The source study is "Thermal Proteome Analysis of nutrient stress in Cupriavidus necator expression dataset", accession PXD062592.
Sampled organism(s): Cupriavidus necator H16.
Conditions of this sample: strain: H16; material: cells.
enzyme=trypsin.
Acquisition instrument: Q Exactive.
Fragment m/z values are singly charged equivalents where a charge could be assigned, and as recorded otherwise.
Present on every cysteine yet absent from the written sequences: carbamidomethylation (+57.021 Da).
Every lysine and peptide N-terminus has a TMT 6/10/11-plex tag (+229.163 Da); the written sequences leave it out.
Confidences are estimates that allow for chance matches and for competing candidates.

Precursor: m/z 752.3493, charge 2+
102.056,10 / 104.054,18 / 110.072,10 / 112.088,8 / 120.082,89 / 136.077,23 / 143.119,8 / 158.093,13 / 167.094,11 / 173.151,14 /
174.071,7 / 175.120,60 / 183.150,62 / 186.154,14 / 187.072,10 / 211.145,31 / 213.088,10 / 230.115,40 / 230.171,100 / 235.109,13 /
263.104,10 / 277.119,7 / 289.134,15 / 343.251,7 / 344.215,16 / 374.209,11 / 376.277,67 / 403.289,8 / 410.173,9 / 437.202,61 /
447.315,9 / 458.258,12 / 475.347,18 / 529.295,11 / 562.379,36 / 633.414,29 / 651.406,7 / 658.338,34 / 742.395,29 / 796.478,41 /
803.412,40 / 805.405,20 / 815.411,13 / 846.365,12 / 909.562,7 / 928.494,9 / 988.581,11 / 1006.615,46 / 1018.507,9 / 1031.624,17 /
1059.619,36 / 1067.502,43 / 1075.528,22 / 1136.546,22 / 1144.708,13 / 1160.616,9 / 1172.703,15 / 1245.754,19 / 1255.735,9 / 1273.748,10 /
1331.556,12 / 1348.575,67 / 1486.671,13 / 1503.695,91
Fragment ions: 102.056 = immonium E; 104.054 = immonium M; 112.088 = immonium R-NH3; 120.082 = immonium F; 158.093 = y1-NH3; 175.120 = y1; 230.171 = tag ion; 289.134 = y2-NH3; 344.215 = b1; 410.173 = int. FFD; 437.202 = y3; 458.258 = b2; 529.295 = b3; 658.338 = b4; 805.405 = b5; 846.365 = y6; 1067.502 = b7; 1503.695 = p
Proposed peptide: NNAEFFDMMR
Certainty: 0.99
Elemental formula: C62[13C]4H99N16[15N]O19S2 | Precursor mass error: -0.6 ppm | Backbone bonds with an ion: 7 of 9 | Protein match: Transcription termination factor Rho (rho, A0AAE5ZEC5) | Protein positions: 408-417 | Organism: Cupriavidus necator | Neutral mass: 1502.684 Da | Order not shown by the fragments: F6-D7